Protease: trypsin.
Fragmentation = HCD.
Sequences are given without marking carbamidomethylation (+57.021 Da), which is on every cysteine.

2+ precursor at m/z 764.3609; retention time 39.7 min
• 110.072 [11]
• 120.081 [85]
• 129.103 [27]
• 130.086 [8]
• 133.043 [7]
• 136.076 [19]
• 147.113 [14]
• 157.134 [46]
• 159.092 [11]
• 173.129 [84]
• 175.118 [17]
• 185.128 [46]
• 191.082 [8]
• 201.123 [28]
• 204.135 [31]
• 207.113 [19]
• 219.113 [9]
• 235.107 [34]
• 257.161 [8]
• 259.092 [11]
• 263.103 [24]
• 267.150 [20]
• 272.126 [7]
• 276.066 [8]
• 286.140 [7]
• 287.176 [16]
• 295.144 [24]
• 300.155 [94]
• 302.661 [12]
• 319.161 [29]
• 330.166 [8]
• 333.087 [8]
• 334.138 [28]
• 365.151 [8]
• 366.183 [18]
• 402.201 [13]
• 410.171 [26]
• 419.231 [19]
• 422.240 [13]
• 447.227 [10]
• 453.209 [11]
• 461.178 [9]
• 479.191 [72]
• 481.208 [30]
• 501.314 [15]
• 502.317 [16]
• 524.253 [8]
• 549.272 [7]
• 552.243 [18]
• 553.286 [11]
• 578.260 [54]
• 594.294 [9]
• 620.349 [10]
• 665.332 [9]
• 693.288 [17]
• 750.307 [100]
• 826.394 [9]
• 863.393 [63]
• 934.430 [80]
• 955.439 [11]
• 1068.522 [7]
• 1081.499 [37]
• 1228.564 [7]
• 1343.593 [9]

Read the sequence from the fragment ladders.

Since the precursor at m/z 764.3609 has charge 2+, its neutral mass is 1526.707 Da.

We read the y series from the C-terminus, starting from water plus a proton (19.018):
y1 147.113: +128.095 = K
y2 204.135: +57.022 = G
y3 319.161: +115.026 = D
y4 479.191: +160.030 = C(+57.02)
y5 578.260: +99.069 = V
y6 693.288: +115.028 = D
y7 750.307: +57.019 = G
y8 863.393: +113.086 = L/I
y9 934.430: +71.037 = A
y10 1081.499: +147.069 = F
y11 1228.564: +147.065 = F
y12 1343.593: +115.029 = D
Delta (MH+ - last y): 184.12 = possibly A + L/I (order not shown)

Reading from the N-terminal end, the b series starts at a proton (1.007):
b2 185.128: +184.121 = possibly A + L/I (order not shown)
b3 300.155: +115.027 = D
b4 447.227: +147.072 = F
b5 594.294: +147.067 = F
b6 665.332: +71.038 = A

What the steps support is [184.121]DFFALGDVCDGK; they leave the rest open. Mass does not tell L from I, so L stands for either.

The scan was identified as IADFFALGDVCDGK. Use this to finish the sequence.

184.121: IA, 184.121 by calculation
The whole peptide comes to 1526.708 Da, against 1526.707 measured.

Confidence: 99%
Peak assignments: y1 147.113, y2 204.135, y3 319.161, y4 479.191, y5 578.260, y6 693.288, y7 750.307, y8 863.393, y9 934.430, y10 1081.499, y11 1228.564, y12 1343.593, b2 185.128, b3 300.155, b4 447.227, b5 594.294, b6 665.332, y1-18 129.103, y1-17 130.086, y4-18 461.178, a2 157.134, a4 419.231, internal FA 219.113, internal DF-28 235.107, internal DF 263.103, internal FF-28 267.150, internal GDV 272.126, internal CD 276.066, internal LGD 286.140, internal FF 295.144, internal CDG 333.087, internal ADF 334.138, internal FFA 366.183, internal DFF 410.171, internal ADFF 481.208, F immonium 120.081, C(cam) immonium 133.043